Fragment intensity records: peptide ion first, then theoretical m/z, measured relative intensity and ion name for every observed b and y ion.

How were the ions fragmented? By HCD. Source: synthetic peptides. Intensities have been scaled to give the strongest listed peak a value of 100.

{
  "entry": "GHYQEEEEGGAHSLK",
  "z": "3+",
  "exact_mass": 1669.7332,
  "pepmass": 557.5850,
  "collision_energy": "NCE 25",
  "peak_list": [[147.113,25,"y1"],[195.088,79,"b2"],[335.188,54,"y7^2+"],[347.229,10,"y3"],[372.651,33,"b6^2+"],[399.709,40,"y8^2+"],[437.172,22,"b7^2+"],[464.230,21,"y9^2+"],[486.210,30,"b4"],[593.273,24,"y11^2+"],[612.346,34,"y6"],[615.252,42,"b5"],[657.302,24,"y12^2+"],[662.763,17,"b12^2+"],[669.368,100,"y7"],[738.834,97,"y13^2+"],[744.295,45,"b6"],[798.410,51,"y8"],[873.337,58,"b7"],[927.453,19,"y9"],[1002.380,16,"b8"]]
}

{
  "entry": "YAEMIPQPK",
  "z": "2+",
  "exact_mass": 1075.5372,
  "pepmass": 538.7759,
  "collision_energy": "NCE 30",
  "peak_list": [[147.113,3,"y1"],[235.108,50,"b2"],[244.166,41,"y2"],[291.684,1,"y5^2+"],[364.150,29,"b3"],[372.224,3,"y3"],[469.277,100,"y4"],[495.191,10,"b4"],[582.361,26,"y5"],[608.275,1,"b5"],[713.401,32,"y6"],[842.444,69,"y7"],[913.481,34,"y8"]]
}

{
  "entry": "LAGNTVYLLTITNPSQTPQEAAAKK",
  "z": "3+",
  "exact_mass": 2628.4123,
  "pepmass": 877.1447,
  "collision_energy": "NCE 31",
  "peak_list": [[147.113,13,"y1"],[185.128,64,"b2"],[242.150,20,"b3"],[275.208,14,"y2"],[346.245,16,"y3"],[356.193,18,"b4"],[417.282,19,"y4"],[421.740,10,"y8^2+"],[457.241,14,"b5"],[472.264,4,"y9^2+"],[488.319,18,"y5"],[556.309,13,"b6"],[617.362,13,"y6"],[628.336,55,"y12^2+"],[685.357,13,"y13^2+"],[719.372,10,"b7"],[735.881,19,"y14^2+"],[745.420,4,"y7"],[792.423,16,"y15^2+"],[832.456,10,"b8"],[842.473,88,"y8"],[842.947,20,"y16^2+"],[899.489,21,"y17^2+"],[943.521,38,"y9"],[945.540,10,"b9"],[956.031,18,"y18^2+"],[1037.563,31,"y19^2+"],[1046.588,9,"b10"],[1071.579,19,"y10"],[1087.097,9,"y20^2+"],[1158.611,17,"y11"],[1223.153,9,"y23^2+"],[1255.664,100,"y12"],[1258.671,4,"y24^2+"],[1369.707,27,"y13"],[1470.755,37,"y14"],[1583.839,10,"y15"],[1684.886,10,"y16"]]
}

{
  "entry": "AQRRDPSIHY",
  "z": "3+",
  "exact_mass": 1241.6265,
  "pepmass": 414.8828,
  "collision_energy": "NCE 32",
  "peak_list": [[182.081,21,"y1"],[256.656,5,"b4^2+"],[314.170,100,"b5^2+"],[319.140,24,"y2"],[406.212,49,"b7^2+"],[432.224,4,"y3"],[462.754,32,"b8^2+"],[531.284,20,"b9^2+"],[616.309,14,"y5"],[627.332,6,"b5"]]
}

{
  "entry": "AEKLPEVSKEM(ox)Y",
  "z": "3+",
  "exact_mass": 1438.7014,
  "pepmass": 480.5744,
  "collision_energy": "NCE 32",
  "peak_list": [[182.081,28,"y1"],[201.087,18,"b2"],[270.163,2,"b5^2+"],[329.117,16,"y2"],[329.182,17,"b3"],[334.684,9,"b6^2+"],[337.147,2,"y5^2+"],[442.266,96,"b4"],[458.159,10,"y3"],[499.729,20,"y8^2+"],[539.319,15,"b5"],[586.254,23,"y4"],[620.318,4,"y10^2+"],[668.361,51,"b6"],[673.286,100,"y5"],[767.430,4,"b7"],[772.355,40,"y6"],[901.397,5,"y7"],[998.450,26,"y8"],[1111.534,2,"y9"]]
}

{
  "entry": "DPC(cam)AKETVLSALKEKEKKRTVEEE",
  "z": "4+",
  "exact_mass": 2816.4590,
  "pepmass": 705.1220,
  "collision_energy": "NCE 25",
  "peak_list": [[148.060,40,"y1"],[213.087,8,"b2"],[277.103,9,"y2"],[401.674,11,"b7^2+"],[444.155,8,"b4"],[507.750,6,"b9^2+"],[509.780,21,"y8^2+"],[601.999,27,"y15^3+"],[639.693,26,"y16^3+"],[643.326,17,"b12^2+"],[643.343,17,"b17^3+"],[766.918,19,"y12^2+"],[771.895,9,"b14^2+"],[792.111,21,"y20^3+"],[802.340,15,"b7"],[804.781,8,"b21^3+"],[815.790,28,"y21^3+"],[823.460,33,"y13^2+"],[847.795,20,"b22^3+"],[858.978,29,"y14^2+"],[869.134,34,"y22^3+"],[890.458,9,"y7"],[890.809,34,"b23^3+"],[900.464,14,"b16^2+"],[901.408,31,"b8"],[902.494,100,"y15^2+"],[959.036,59,"y16^2+"]]
}

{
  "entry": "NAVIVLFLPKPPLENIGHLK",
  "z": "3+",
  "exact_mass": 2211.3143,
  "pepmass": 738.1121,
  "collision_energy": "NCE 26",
  "peak_list": [[147.113,4,"y1"],[186.087,27,"b2"],[260.197,3,"y2"],[285.156,78,"b3"],[398.240,31,"b4"],[454.277,1,"y4"],[462.269,1,"y8^2+"],[497.308,21,"b5"],[559.322,27,"y10^2+"],[610.392,10,"b6"],[623.369,3,"y11^2+"],[671.896,46,"y12^2+"],[681.404,1,"y6"],[728.438,25,"y13^2+"],[757.461,5,"b7"],[801.972,65,"y14^2+"],[858.514,52,"y15^2+"],[870.545,2,"b8"],[908.048,77,"y16^2+"],[908.540,72,"b17^2+"],[964.590,100,"y17^2+"],[1014.124,32,"y18^2+"],[1020.584,4,"y9"],[1117.636,18,"y10"],[1342.784,10,"y12"]]
}

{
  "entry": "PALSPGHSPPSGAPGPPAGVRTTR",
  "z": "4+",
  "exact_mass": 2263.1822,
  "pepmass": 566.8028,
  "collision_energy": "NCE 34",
  "peak_list": [[169.097,38,"b2"],[175.119,6,"y1"],[254.152,1,"y7^3+"],[276.167,1,"y2"],[282.181,9,"b3"],[318.854,4,"y9^3+"],[330.677,10,"b7^2+"],[369.213,7,"b4"],[370.212,15,"y11^3+"],[374.193,10,"b8^2+"],[377.214,1,"y3"],[380.725,1,"y7^2+"],[422.719,3,"b9^2+"],[429.251,3,"y8^2+"],[466.266,1,"b5"],[471.246,1,"b10^2+"],[474.260,12,"y15^3+"],[477.778,13,"y9^2+"],[506.288,21,"y10^2+"],[506.611,100,"y16^3+"],[514.762,1,"b11^2+"],[523.287,5,"b6"],[535.622,1,"y17^3+"],[543.272,3,"b12^2+"],[554.815,94,"y11^2+"],[578.791,2,"b13^2+"],[581.308,3,"y18^3+"],[590.333,5,"y12^2+"],[600.315,1,"y19^3+"],[618.844,19,"y13^2+"],[632.666,24,"y20^3+"],[660.346,6,"b7"],[661.677,12,"y21^3+"],[662.360,34,"y14^2+"],[699.371,4,"y22^3+"],[710.886,67,"y15^2+"],[723.050,8,"y23^3+"],[747.378,11,"b8"],[759.413,76,"y16^2+"],[802.929,26,"y17^2+"],[844.431,1,"b9"],[857.495,1,"y8"],[871.458,1,"y18^2+"],[899.969,3,"y19^2+"],[948.495,4,"y20^2+"],[954.548,1,"y9"],[992.011,1,"y21^2+"],[1011.569,1,"y10"],[1085.537,1,"b12"],[1108.622,1,"y11"],[1156.575,2,"b13"]]
}